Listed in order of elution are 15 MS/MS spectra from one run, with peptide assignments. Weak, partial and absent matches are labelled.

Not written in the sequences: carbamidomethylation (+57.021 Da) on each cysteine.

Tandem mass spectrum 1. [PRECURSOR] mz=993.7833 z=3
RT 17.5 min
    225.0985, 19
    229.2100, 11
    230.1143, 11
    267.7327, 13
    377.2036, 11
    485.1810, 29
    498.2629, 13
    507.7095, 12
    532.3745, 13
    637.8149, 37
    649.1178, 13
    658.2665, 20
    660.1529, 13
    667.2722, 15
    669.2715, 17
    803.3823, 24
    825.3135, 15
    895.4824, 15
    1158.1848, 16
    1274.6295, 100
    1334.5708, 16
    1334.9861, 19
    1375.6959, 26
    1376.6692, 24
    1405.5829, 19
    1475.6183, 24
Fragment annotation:
| m/z | ion |
|---|---|
| 377.2036 | y3 |
| 803.3823 | y7 |
| 1274.6295 | y12 |
| 637.8149 | y12++ |
| 1375.6959 | y13 |
| 225.0985 | b2 |
| 485.1810 | b4 |
| 669.2715 | b6 |
| 667.2722 | b13++ |
| 1475.6183 | b15 |
| 825.3135 | b8-H2O |
| 658.2665 | b13-H2O++ |
| 230.1143 | int QT |
Top candidate: HSEMPSSSSTTNSAAQTPSTSVTHSTTEK picked at isotope +1 [90%]
Mods: none; Formula: C118H192N36O52S; Monoisotopic mass: 2977.3207 Da; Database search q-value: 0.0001

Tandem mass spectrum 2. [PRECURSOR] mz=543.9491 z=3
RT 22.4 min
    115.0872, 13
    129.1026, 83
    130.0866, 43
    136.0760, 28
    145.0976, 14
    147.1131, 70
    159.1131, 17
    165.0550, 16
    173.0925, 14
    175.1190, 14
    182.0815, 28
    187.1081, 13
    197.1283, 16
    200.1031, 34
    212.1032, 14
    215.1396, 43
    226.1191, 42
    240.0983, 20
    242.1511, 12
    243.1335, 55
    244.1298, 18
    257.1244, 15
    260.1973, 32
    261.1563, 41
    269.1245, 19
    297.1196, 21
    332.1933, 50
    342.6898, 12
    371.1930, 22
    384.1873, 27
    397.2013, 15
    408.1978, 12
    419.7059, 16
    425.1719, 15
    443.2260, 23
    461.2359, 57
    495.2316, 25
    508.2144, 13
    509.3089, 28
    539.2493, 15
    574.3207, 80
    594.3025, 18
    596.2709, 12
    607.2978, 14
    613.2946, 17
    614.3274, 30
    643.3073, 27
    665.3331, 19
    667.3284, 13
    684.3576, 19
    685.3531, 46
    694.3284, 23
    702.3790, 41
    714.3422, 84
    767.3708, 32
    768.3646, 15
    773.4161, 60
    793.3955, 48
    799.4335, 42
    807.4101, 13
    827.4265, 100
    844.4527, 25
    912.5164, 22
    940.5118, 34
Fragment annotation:
| m/z | ion |
|---|---|
| 147.1131 | y1 |
| 261.1563 | y2 |
| 332.1933 | y3 |
| 461.2359 | y4 |
| 574.3207 | y5 |
| 702.3790 | y6 |
| 773.4161 | y7 |
| 844.4527 | y8 |
| 243.1335 | b2 |
| 371.1930 | b3 |
| 613.2946 | b6 |
| 129.1026 | y1-H2O |
| 130.0866 | y1-NH3 |
| 244.1298 | y2-NH3 |
| 443.2260 | y4-H2O |
| 685.3531 | y6-NH3 |
| 342.6898 | y6-H2O++ |
| 827.4265 | y8-NH3 |
| 539.2493 | b5-NH3 |
| 596.2709 | b6-NH3 |
| 767.3708 | b8-H2O |
| 215.1396 | a2 |
| 145.0976 | int AT-CO |
| 173.0925 | int AT |
| 200.1031 | int AQ |
| 242.1511 | int QL |
| 257.1244 | int QQ |
Top candidate: LEQQGGATAAQLEANK picked at isotope +1 [99%]
Mods: none; Formula: C67H113N21O26; Monoisotopic mass: 1627.8166 Da; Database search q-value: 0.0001

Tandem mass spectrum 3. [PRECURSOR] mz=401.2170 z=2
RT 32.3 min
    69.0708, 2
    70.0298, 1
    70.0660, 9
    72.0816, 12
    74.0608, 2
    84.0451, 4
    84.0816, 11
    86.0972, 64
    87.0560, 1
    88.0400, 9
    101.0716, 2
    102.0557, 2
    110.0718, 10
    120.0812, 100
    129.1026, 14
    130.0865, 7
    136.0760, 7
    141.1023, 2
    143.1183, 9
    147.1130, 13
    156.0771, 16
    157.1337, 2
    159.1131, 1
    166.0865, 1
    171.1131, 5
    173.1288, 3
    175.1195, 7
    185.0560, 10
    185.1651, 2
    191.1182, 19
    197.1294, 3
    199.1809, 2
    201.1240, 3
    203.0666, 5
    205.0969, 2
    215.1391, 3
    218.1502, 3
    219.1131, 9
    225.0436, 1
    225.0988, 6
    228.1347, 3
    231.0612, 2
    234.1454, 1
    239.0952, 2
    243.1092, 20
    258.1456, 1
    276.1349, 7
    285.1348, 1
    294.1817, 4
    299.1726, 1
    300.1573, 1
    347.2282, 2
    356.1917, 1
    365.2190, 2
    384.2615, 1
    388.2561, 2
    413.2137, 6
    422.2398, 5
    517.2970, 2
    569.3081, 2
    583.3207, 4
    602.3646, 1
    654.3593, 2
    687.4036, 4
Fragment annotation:
| m/z | ion |
|---|---|
| 156.0771 | y1 |
| 243.1092 | y2 |
| 356.1917 | y3 |
| 413.2137 | y4 |
| 583.3207 | y6 |
| 654.3593 | y7 |
| 219.1131 | b2 |
| 276.1349 | b3 |
| 225.0988 | y2-H2O |
| 191.1182 | a2 |
| 143.1183 | int GI-CO |
| 171.1131 | int GI |
| 173.1288 | int IS-CO |
| 201.1240 | int IS |
| 228.1347 | int GIG |
| 258.1456 | int GIS |
| 299.1726 | int AGIG |
| 86.0972 | immonium L/I |
| 110.0718 | immonium H |
| 120.0812 | immonium F |
Top candidate: FAGIGISH [99%]
Mods: none; Formula: C37H56N10O10; Monoisotopic mass: 800.4181 Da; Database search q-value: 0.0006

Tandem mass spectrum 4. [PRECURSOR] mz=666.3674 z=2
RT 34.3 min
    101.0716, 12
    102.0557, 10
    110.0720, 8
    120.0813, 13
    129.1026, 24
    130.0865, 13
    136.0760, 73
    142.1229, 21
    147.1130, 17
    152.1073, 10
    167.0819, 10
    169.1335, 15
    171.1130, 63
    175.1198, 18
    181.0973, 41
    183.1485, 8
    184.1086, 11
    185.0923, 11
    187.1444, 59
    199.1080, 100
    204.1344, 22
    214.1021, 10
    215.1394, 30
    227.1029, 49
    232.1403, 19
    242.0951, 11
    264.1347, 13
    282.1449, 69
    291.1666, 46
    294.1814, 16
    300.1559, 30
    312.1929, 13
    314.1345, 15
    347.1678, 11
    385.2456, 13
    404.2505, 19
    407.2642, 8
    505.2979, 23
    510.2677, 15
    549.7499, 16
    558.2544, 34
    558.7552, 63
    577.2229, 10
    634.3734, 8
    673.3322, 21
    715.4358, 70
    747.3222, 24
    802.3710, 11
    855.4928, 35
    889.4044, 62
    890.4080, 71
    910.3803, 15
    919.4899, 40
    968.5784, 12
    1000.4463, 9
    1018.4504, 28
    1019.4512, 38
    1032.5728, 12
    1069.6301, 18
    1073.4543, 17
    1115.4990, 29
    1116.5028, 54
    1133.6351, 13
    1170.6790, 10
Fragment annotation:
| m/z | ion |
|---|---|
| 147.1130 | y1 |
| 204.1344 | y2 |
| 291.1666 | y3 |
| 404.2505 | y4 |
| 505.2979 | y5 |
| 715.4358 | y7 |
| 919.4899 | y9 |
| 1032.5728 | y10 |
| 1133.6351 | y11 |
| 199.1080 | b2 |
| 300.1559 | b3 |
| 129.1026 | y1-H2O |
| 130.0865 | y1-NH3 |
| 855.4928 | y9-CH4SO |
| 968.5784 | y10-CH4SO |
| 1069.6301 | y11-CH4SO |
| 1170.6790 | y12-CH4SO |
| 181.0973 | b2-H2O |
| 282.1449 | b3-H2O |
| 171.1130 | a2 |
| 294.1814 | int PLT-H2O |
| 312.1929 | int PLT |
Top candidate: PTTIGM[Oxidation]PLTISGK [99%]
Mods: oxidation on M6; Formula: C58H102N14O19S; Monoisotopic mass: 1330.7166 Da; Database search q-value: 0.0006

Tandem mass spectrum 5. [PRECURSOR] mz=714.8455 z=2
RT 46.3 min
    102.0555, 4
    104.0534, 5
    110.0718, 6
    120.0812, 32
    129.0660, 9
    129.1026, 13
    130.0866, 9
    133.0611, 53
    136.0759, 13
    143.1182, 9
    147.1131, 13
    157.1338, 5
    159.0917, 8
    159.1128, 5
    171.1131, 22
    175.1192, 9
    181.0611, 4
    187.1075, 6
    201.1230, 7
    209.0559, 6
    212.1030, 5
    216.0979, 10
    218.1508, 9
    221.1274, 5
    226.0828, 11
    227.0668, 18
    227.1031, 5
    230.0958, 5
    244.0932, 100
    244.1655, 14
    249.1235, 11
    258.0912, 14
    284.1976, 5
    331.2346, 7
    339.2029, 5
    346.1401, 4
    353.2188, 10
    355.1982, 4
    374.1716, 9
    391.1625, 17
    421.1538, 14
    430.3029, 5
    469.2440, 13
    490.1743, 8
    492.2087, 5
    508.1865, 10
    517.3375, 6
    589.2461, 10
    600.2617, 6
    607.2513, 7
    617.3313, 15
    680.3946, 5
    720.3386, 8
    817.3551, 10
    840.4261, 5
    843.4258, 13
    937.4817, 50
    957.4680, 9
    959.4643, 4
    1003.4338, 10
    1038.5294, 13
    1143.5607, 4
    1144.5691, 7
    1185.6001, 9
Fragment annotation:
| m/z | ion |
|---|---|
| 147.1131 | y1 |
| 218.1508 | y2 |
| 331.2346 | y3 |
| 430.3029 | y4 |
| 517.3375 | y5 |
| 680.3946 | y6 |
| 840.4261 | y7 |
| 937.4817 | y8 |
| 469.2440 | y8++ |
| 1038.5294 | y9 |
| 1185.6001 | y10 |
| 244.0932 | b2 |
| 391.1625 | b3 |
| 492.2087 | b4 |
| 129.1026 | y1-H2O |
| 130.0866 | y1-NH3 |
| 201.1230 | y2-NH3 |
| 226.0828 | b2-H2O |
| 227.0668 | b2-NH3 |
| 216.0979 | a2 |
| 159.1128 | int SV-CO |
| 187.1075 | int SV |
| 221.1274 | int FT-CO |
| 230.0958 | int PC-CO |
| 249.1235 | int FT |
| 258.0912 | int PC |
| 284.1976 | int VLA |
| 421.1538 | int PCY |
| 508.1865 | int PCYS |
| 607.2513 | int PCYSV |
| 720.3386 | int PCYSVL |
| 120.0812 | immonium F |
| 136.0759 | immonium Y |
Top candidate: N[Deamidated]QFTPCYSVLAK [85%]; NQ[Deamidated]FTPCYSVLAK [15%]
These differ only in where the modification sits.
Mods: deamidation on N1; Formula: C64H97N15O20S; Monoisotopic mass: 1427.6755 Da

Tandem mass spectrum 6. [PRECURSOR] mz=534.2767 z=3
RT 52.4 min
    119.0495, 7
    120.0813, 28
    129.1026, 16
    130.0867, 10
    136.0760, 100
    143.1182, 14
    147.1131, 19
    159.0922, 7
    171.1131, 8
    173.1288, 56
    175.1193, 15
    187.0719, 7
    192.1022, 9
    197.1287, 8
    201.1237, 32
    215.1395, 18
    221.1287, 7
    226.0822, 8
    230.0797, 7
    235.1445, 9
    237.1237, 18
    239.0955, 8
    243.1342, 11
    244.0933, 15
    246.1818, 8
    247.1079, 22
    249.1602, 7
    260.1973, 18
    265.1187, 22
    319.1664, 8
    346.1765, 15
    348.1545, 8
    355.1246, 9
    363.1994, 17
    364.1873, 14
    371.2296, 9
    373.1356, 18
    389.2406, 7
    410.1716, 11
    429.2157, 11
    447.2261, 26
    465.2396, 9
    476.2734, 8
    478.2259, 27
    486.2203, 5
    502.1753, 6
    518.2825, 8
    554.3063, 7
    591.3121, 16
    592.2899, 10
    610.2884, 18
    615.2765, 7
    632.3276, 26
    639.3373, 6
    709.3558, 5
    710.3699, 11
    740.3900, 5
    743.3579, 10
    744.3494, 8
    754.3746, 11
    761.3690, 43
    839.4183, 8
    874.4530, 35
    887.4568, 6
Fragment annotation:
| m/z | ion |
|---|---|
| 147.1131 | y1 |
| 260.1973 | y2 |
| 389.2406 | y3 |
| 518.2825 | y4 |
| 632.3276 | y5 |
| 761.3690 | y6 |
| 874.4530 | y7 |
| 201.1237 | b2 |
| 364.1873 | b3 |
| 465.2396 | b4 |
| 129.1026 | y1-H2O |
| 130.0867 | y1-NH3 |
| 371.2296 | y3-H2O |
| 743.3579 | y6-H2O |
| 744.3494 | y6-NH3 |
| 429.2157 | y7-NH3++ |
| 346.1765 | b3-H2O |
| 447.2261 | b4-H2O |
| 610.2884 | b5-H2O |
| 709.3558 | b6-H2O |
| 173.1288 | a2 |
| 215.1395 | int LE-CO |
| 226.0822 | int EN-H2O |
| 237.1237 | int YT-CO |
| 243.1342 | int LE |
| 244.0933 | int EN |
| 247.1079 | int YT-H2O |
| 265.1187 | int YT |
| 355.1246 | int ENE-H2O |
| 373.1356 | int ENE |
| 486.2203 | int LENE |
| 502.1753 | int ENEE |
| 136.0760 | immonium Y |
Top candidate: TVYTYVLENEELK [99%]
Mods: none; Formula: C73H113N15O25; Monoisotopic mass: 1599.8032 Da; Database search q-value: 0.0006

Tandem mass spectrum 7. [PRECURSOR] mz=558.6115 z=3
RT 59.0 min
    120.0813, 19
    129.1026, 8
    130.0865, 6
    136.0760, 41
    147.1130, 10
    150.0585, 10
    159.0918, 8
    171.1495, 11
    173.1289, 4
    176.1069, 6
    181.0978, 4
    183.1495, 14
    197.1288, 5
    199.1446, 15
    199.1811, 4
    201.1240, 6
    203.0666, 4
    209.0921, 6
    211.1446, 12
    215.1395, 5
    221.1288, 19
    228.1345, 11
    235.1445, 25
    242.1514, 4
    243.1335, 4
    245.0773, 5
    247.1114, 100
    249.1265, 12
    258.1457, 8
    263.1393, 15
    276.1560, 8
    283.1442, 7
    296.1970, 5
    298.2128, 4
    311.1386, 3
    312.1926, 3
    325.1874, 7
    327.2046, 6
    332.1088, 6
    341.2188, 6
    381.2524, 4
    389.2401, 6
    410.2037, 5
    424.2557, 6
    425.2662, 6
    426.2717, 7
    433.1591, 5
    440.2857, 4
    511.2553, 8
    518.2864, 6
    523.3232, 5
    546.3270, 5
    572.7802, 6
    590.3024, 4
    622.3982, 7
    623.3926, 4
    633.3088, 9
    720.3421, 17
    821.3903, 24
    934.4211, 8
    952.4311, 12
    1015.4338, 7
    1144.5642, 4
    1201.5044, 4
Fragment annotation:
| m/z | ion |
|---|---|
| 147.1130 | y1 |
| 276.1560 | y2 |
| 389.2401 | y3 |
| 518.2864 | y4 |
| 633.3088 | y5 |
| 720.3421 | y6 |
| 821.3903 | y7 |
| 952.4311 | y8 |
| 263.1393 | b2 |
| 410.2037 | b3 |
| 511.2553 | b4 |
| 129.1026 | y1-H2O |
| 130.0865 | y1-NH3 |
| 258.1457 | y2-H2O |
| 934.4211 | y8-H2O |
| 1144.5642 | y10-H2O |
| 572.7802 | y10-H2O++ |
| 590.3024 | b5-H2O |
| 235.1445 | a2 |
| 312.1926 | int TPL |
| 332.1088 | int SDE |
| 433.1591 | int TSDE |
| 120.0813 | immonium F |
| 136.0760 | immonium Y |
Top candidate: VYFTPLMTSDELEK picked at isotope +1 [99%]
Mods: none; Formula: C76H117N15O25S; Monoisotopic mass: 1671.8066 Da; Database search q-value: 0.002

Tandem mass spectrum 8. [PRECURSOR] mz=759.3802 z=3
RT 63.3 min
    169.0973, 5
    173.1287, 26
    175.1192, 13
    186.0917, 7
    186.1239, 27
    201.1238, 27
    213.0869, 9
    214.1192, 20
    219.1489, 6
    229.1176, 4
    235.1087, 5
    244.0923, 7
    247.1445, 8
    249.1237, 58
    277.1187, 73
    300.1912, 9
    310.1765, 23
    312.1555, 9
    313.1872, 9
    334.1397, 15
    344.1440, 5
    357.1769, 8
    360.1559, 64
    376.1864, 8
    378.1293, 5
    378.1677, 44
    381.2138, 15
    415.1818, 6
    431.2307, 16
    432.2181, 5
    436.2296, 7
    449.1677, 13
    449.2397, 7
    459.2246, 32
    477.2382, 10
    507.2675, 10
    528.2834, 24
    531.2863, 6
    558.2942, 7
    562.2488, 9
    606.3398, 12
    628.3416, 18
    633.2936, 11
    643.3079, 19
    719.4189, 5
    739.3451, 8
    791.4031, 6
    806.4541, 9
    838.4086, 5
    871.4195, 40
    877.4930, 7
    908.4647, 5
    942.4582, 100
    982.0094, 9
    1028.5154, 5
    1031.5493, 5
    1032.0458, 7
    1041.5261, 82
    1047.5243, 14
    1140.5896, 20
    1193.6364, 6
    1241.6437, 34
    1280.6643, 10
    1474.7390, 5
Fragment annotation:
| m/z | ion |
|---|---|
| 310.1765 | y2 |
| 381.2138 | y3 |
| 528.2834 | y4 |
| 643.3079 | y5 |
| 871.4195 | y7 |
| 942.4582 | y8 |
| 1041.5261 | y9 |
| 1140.5896 | y10 |
| 1241.6437 | y11 |
| 300.1912 | int TVV |
| 334.1397 | int DFA |
| 344.1440 | int LDD |
| 360.1559 | int FET-H2O |
| 378.1293 | int DDF |
| 378.1677 | int FET |
| 415.1818 | int ALDD |
| 449.1677 | int DDFA |
| 477.2382 | int FETV |
Top candidate: GAEGSLGGKFETVVALDDFAYK picked at isotope +2 [90%]
Mods: none; Formula: C103H156N24O34; Monoisotopic mass: 2273.1216 Da; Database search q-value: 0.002

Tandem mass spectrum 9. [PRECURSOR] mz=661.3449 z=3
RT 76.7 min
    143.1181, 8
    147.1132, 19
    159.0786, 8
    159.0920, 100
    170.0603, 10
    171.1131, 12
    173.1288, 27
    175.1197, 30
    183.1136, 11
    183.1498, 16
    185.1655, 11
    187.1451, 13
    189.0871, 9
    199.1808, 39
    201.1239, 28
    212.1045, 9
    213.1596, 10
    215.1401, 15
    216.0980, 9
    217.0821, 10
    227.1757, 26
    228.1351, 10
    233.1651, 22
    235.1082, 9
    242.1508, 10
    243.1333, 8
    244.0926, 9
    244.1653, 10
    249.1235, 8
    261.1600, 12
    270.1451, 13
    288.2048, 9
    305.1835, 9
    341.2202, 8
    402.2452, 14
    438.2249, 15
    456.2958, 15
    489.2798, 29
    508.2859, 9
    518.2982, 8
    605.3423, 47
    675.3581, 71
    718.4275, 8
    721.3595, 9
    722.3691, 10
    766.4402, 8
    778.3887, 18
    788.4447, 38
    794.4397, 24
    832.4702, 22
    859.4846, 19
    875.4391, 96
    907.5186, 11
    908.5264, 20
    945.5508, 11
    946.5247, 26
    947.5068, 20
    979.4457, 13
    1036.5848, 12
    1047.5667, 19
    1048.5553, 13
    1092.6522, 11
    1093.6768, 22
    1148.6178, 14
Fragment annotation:
| m/z | ion |
|---|---|
| 175.1197 | y1 |
| 288.2048 | y2 |
| 489.2798 | y4 |
| 675.3581 | y5 |
| 788.4447 | y6 |
| 859.4846 | y7 |
| 946.5247 | y8 |
| 1047.5667 | y9 |
| 1148.6178 | y10 |
| 201.1239 | b2 |
| 183.1136 | b2-H2O |
| 270.1451 | b3-H2O |
| 173.1288 | a2 |
| 159.0920 | immonium W |
Top candidate: VTSAWSSLTTSALWNSIR picked at isotope +2 [99%]
Mods: none; Formula: C88H138N24O28; Monoisotopic mass: 1979.0112 Da; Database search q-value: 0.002

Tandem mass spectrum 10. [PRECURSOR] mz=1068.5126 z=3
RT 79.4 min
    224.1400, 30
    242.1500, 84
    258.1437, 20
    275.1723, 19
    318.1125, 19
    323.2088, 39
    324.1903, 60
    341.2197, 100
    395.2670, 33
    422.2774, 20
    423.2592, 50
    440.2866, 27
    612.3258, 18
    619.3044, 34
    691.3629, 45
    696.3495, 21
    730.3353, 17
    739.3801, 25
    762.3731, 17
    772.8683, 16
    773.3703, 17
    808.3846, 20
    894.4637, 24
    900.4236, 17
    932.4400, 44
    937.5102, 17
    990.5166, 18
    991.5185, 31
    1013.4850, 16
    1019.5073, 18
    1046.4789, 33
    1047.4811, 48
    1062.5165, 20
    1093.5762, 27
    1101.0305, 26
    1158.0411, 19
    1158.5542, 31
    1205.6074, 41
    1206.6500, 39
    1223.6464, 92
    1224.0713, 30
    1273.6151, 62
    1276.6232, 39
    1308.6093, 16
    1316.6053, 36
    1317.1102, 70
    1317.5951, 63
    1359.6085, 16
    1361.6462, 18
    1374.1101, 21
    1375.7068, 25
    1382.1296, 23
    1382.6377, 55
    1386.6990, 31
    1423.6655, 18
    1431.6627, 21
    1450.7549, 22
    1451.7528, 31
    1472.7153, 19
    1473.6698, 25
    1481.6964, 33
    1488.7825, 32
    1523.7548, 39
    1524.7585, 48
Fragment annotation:
| m/z | ion |
|---|---|
| 275.1723 | y2 |
| 619.3044 | y5 |
| 932.4400 | y8 |
| 1046.4789 | y9 |
| 1273.6151 | y11 |
| 1386.6990 | y12 |
| 1523.7548 | y13 |
| 762.3731 | y13++ |
| 1019.5073 | y18++ |
| 1101.0305 | y19++ |
| 1158.5542 | y20++ |
| 1224.0713 | y21++ |
| 1317.1102 | y23++ |
| 1382.6377 | y24++ |
| 1481.6964 | y26++ |
| 242.1500 | b2 |
| 341.2197 | b3 |
| 440.2866 | b4 |
| 258.1437 | y2-NH3 |
| 730.3353 | y6-NH3 |
| 1308.6093 | y23-NH3++ |
| 1374.1101 | y24-NH3++ |
| 1423.6655 | y25-NH3++ |
| 224.1400 | b2-H2O |
| 323.2088 | b3-H2O |
| 324.1903 | b3-NH3 |
| 422.2774 | b4-H2O |
| 423.2592 | b4-NH3 |
| 739.3801 | b7-H2O |
| 900.4236 | b16-H2O++ |
| 1062.5165 | parent-H2O+++ |
| 318.1125 | int MGE |
| 1524.7585 | y13 M+1 |
Top candidate: QLVVMGEMN[Deamidated]YGENTIHININGQQSQEQK [85%]; QLVVMGEMNYGENTIHININGQQSQEQK picked at isotope +1 [15%]
A deamidated peptide is hard to tell from a heavier isotope of the unmodified one.
Mods: deamidation on N9; Formula: C134H215N39O48S2; Monoisotopic mass: 3202.5023 Da; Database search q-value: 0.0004

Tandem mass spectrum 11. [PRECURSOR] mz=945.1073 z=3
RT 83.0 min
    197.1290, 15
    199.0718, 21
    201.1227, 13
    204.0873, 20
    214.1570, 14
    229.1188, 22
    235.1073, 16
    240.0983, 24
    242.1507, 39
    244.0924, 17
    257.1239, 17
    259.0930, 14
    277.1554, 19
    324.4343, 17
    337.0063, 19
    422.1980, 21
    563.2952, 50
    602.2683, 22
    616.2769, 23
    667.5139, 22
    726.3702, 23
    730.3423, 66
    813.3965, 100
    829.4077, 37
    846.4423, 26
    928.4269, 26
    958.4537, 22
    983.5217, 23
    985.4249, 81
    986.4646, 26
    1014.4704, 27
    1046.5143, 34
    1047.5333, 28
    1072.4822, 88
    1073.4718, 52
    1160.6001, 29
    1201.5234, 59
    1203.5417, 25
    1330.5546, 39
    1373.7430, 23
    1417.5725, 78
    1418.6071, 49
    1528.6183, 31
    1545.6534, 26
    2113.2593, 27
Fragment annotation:
| m/z | ion |
|---|---|
| 563.2952 | y5 |
| 726.3702 | y6 |
| 813.3965 | y7 |
| 928.4269 | y8 |
| 985.4249 | y9 |
| 1072.4822 | y10 |
| 1201.5234 | y11 |
| 1330.5546 | y12 |
| 1417.5725 | y13 |
| 1545.6534 | y14 |
| 242.1507 | b2 |
| 846.4423 | b7 |
| 1046.5143 | b9 |
| 1528.6183 | y14-NH3 |
| 616.2769 | b5-H2O |
| 730.3423 | b6-NH3 |
| 829.4077 | b7-NH3 |
| 958.4537 | b8-NH3 |
| 214.1570 | a2 |
| 201.1227 | int SL |
| 229.1188 | int VE |
| 257.1239 | int QQ |
| 259.0930 | int EE |
| 277.1554 | int LY |
Top candidate: QLYDNIVEALQQSEESGDSYGSLMR picked at isotope +1 [98%]
Mods: none; Formula: C119H186N32O46S; Monoisotopic mass: 2831.2920 Da; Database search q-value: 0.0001

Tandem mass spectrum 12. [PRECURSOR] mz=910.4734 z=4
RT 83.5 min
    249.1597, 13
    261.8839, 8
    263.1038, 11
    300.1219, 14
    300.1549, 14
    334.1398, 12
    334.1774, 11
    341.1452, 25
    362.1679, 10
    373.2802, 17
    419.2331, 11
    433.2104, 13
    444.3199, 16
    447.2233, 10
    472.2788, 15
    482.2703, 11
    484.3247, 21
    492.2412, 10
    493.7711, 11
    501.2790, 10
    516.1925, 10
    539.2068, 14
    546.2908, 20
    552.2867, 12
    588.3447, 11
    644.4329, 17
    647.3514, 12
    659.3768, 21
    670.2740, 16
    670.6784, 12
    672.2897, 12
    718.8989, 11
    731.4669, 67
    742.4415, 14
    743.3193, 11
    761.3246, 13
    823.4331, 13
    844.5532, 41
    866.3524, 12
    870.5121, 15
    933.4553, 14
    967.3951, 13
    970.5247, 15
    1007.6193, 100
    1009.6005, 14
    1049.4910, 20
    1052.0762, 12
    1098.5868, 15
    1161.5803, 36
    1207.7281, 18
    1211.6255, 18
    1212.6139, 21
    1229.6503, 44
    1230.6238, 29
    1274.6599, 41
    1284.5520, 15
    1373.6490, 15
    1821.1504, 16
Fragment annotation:
| m/z | ion |
|---|---|
| 373.2802 | y3 |
| 444.3199 | y4 |
| 644.4329 | y6 |
| 731.4669 | y7 |
| 844.5532 | y8 |
| 1007.6193 | y9 |
| 1207.7281 | y11 |
| 1229.6503 | b14 |
| 552.2867 | b7-NH3 |
| 823.4331 | b10-NH3 |
| 1211.6255 | b14-H2O |
| 1212.6139 | b14-NH3 |
| 341.1452 | int PQD |
| 419.2331 | int LGTF |
Top candidate: LGGLGGNLGTFGANPQDSNQVDTSETVYISSLALLK picked at isotope +2 [50%]; none of these [50%]

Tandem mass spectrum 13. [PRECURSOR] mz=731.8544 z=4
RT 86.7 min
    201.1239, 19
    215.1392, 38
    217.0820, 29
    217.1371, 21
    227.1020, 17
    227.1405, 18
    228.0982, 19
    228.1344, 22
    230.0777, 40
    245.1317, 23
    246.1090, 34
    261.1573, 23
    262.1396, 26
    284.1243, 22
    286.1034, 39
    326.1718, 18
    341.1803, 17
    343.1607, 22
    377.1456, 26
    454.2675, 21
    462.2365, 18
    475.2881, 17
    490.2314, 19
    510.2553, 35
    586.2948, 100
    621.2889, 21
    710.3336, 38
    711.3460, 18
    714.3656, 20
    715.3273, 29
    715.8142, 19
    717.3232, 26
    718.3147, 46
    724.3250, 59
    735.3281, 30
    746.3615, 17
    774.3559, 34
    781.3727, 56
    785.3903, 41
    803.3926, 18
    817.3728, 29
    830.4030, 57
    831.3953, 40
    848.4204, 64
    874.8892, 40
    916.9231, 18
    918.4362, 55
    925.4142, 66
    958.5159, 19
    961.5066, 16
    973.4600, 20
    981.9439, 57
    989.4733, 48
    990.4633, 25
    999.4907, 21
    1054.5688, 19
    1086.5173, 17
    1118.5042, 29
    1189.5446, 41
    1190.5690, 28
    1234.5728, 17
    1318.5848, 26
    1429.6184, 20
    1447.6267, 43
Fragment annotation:
| m/z | ion |
|---|---|
| 262.1396 | y2 |
| 510.2553 | y4 |
| 710.3336 | y6 |
| 781.3727 | y7 |
| 918.4362 | y8 |
| 989.4733 | y9 |
| 1118.5042 | y10 |
| 1189.5446 | y11 |
| 1318.5848 | y12 |
| 1447.6267 | y13 |
| 724.3250 | y13++ |
| 817.3728 | y15++ |
| 874.8892 | y16++ |
| 925.4142 | y17++ |
| 981.9439 | y18++ |
| 246.1090 | b3 |
| 621.2889 | b6 |
| 735.3281 | b7 |
| 848.4204 | b8 |
| 961.5066 | b9 |
| 1429.6184 | y13-H2O |
| 715.3273 | y13-H2O++ |
| 715.8142 | y13-NH3++ |
| 1086.5173 | y20-NH3++ |
| 228.0982 | b3-H2O |
| 341.1803 | b4-H2O |
| 717.3232 | b7-H2O |
| 718.3147 | b7-NH3 |
| 830.4030 | b8-H2O |
| 831.3953 | b8-NH3 |
| 215.1392 | int TI |
| 217.0820 | int TD |
| 228.1344 | int NI |
| 230.0777 | int DN |
| 343.1607 | int DNI |
| 377.1456 | int FDN |
| 490.2314 | int IFDN |
Top candidate: SGTIFDNIIITDSVEEAEAHAAETFDK picked at isotope +1 [99%]
Mods: none; Formula: C127H195N31O48; Monoisotopic mass: 2922.3771 Da; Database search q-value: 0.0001

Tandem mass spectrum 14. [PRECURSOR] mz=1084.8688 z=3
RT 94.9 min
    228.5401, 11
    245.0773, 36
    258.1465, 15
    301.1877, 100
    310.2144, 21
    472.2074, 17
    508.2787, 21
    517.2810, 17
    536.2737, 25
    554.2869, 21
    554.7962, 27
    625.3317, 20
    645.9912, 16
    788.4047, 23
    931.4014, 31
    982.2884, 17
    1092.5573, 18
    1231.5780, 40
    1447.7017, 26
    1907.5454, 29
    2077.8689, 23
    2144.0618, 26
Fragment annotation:
| m/z | ion |
|---|---|
| 301.1877 | y3 |
| 1231.5780 | y11 |
| 245.0773 | b2 |
| 554.2869 | b5 |
| 536.2737 | b5-H2O |
| 1447.7017 | b13-H2O |
| 310.2144 | int LPV |
Top candidate: EDLPVLAIDSFQHMYLFPDMTQMNIPGK picked at isotope +2 [55%]; none of these [45%]

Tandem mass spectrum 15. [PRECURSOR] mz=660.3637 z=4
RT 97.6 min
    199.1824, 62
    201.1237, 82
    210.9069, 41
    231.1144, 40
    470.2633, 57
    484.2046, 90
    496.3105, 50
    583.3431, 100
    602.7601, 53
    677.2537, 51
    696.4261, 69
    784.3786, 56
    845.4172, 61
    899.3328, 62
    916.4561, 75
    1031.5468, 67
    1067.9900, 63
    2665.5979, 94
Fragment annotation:
| m/z | ion |
|---|---|
| 845.4172 | y7 |
| 916.4561 | y8 |
| 470.2633 | b5 |
| 583.3431 | b6 |
| 696.4261 | b7 |
| 484.2046 | int PDGVD |
Top candidate: AILGDIIIPDGVDPAFLAALPEEMR picked at isotope +2 [60%]; none of these [40%]

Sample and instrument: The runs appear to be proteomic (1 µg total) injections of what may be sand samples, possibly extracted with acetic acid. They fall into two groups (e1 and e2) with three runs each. Proteins were proteolysed with trypsin. MS2 fragmentation method: HCD.